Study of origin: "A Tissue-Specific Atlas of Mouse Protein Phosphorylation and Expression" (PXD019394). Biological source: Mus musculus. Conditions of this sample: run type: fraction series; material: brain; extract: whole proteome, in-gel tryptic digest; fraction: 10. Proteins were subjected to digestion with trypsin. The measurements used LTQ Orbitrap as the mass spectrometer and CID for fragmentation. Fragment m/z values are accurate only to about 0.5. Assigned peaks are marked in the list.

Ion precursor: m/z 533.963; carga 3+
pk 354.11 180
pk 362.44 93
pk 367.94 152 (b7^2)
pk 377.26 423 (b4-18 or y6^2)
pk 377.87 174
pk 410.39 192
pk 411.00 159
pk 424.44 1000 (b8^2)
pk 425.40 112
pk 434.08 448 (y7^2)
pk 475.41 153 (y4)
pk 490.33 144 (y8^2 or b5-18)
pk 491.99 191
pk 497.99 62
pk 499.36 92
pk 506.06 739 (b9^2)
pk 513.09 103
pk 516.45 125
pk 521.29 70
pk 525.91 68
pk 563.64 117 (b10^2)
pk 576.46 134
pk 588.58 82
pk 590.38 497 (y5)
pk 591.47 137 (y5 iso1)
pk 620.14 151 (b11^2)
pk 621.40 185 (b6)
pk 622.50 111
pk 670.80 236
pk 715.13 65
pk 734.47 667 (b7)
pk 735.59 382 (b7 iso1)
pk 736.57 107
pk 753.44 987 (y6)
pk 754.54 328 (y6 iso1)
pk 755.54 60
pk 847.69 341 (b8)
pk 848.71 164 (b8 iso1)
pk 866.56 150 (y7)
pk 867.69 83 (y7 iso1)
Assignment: DAHALLLLYDITNK
Estimated probability: 99%
Alternatives: none in contention
Mods: none | Calculated monoisotopic mass: 1598.8668 Da | Explained intensity: 75% | Bonds covered: 6 of 13 | Species: Mus musculus | Neutral mass: 1598.867 Da | Stretches of unproven order: D1-L6, T12-K14